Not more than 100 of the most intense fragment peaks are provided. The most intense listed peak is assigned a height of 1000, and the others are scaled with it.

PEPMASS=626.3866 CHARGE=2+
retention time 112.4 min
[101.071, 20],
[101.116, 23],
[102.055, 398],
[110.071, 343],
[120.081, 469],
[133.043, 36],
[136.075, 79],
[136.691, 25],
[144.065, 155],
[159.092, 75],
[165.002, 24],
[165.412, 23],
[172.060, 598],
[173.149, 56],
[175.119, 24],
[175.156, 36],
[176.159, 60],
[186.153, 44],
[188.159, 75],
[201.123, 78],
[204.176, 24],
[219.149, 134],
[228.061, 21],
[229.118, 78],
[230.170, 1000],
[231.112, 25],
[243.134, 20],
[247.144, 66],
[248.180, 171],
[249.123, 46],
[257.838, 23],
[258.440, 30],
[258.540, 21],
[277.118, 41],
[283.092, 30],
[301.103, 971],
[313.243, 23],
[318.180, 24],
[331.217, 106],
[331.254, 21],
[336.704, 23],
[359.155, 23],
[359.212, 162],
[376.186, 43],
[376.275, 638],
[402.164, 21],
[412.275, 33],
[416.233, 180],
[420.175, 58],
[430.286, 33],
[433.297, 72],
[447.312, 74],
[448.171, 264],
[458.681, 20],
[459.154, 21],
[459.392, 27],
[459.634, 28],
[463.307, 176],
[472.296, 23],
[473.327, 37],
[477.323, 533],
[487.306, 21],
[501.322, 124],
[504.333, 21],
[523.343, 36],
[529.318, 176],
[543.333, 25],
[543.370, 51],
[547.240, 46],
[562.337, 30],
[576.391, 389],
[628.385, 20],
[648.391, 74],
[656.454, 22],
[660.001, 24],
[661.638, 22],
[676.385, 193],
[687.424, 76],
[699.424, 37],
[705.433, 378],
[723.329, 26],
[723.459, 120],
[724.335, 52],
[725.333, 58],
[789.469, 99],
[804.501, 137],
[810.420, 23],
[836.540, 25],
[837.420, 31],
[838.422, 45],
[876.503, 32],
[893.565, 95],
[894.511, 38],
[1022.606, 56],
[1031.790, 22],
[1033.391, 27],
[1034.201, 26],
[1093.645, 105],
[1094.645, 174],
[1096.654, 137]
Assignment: [TMT6plex]-EGLFLSK[TMT6plex]
Assignment confidence: 50%
Other contenders: [TMT6plex]-EGIFISK[TMT6plex] (confidence 50%)
Neutral mass: 1250.759 Da
Fragment ions, taking the likeliest candidate: Imm-E 102.055, Imm-F 120.081, whole tag 230.170, internal-GLF 318.180, a1+ 331.217, b1+ 359.212, y1+ 376.275, b2+ 416.233, y2+ 463.307, a3+ 501.322, b3+ 529.318, y3+ 576.391, a4+ 648.391, b4+ 676.385, y4+ 723.459, b5+ 789.469, y5+ 836.540, b6+ 876.503, y6+ 893.565

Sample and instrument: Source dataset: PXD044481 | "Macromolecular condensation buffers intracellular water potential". The sample was sourced from Mus musculus. Experimental condition: material: primary lung fibroblasts; tmt channels: control, hypoosmotic, hyperosmotic, low temperature, high temperature (duplicates) mixed in one run. The digest was prepared with trypsin. Fragment spectra were generated by HCD and measured on Q Exactive.